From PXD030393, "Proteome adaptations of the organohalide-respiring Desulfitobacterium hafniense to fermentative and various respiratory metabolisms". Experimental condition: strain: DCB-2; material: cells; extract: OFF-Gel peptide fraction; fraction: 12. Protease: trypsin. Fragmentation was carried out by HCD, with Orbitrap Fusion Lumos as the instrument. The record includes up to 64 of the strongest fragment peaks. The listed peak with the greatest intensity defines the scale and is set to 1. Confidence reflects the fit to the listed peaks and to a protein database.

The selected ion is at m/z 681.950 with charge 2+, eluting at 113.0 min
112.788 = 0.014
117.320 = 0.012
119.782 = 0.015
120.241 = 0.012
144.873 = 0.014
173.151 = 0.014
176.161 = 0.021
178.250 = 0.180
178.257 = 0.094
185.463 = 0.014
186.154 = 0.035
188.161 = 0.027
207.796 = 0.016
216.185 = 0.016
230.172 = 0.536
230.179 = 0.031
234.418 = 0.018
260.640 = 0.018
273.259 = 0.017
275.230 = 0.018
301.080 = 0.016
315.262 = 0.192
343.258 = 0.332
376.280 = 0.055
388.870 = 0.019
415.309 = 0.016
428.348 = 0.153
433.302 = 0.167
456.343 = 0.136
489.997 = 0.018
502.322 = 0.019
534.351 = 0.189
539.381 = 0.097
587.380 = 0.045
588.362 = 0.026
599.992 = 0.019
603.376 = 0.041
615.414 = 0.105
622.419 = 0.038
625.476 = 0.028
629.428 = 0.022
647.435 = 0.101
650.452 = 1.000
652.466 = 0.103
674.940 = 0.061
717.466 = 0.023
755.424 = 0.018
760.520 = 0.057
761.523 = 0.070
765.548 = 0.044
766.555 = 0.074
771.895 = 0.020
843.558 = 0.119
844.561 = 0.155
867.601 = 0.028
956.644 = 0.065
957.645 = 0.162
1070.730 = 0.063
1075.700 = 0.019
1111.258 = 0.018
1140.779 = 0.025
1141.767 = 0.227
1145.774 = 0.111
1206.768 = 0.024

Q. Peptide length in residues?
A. 8 residues in total.

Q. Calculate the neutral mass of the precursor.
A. 1361.885 Da; that is (m/z − 1.00728) times 2.

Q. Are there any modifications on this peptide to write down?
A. Yes, report a TMT 6/10/11-plex tag on the N-terminus, oxidation on M3 and a TMT 6/10/11-plex tag on K8.

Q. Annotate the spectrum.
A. 376.280 = y1 +K[TMT6plex] | 433.302 = y2 +G | 534.351 = y3 +T | 647.435 = y4 +L | 760.520 = y5 +L | 343.258 = b1 +[TMT6plex]-L | 456.343 = b2 +I | 603.376 = b3 +M[Oxidation] | 629.428 = y4-H2O | 843.558 = y6-CH4SO | 956.644 = y7-CH4SO | 539.381 = b3-CH4SO | 652.466 = b4-CH4SO | 765.548 = b5-CH4SO | 315.262 = a1 | 428.348 = a2 | 230.172 = tag ion

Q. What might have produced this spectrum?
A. [TMT6plex]-LIM[Oxidation]LLTGK[TMT6plex] (prob. 0.99)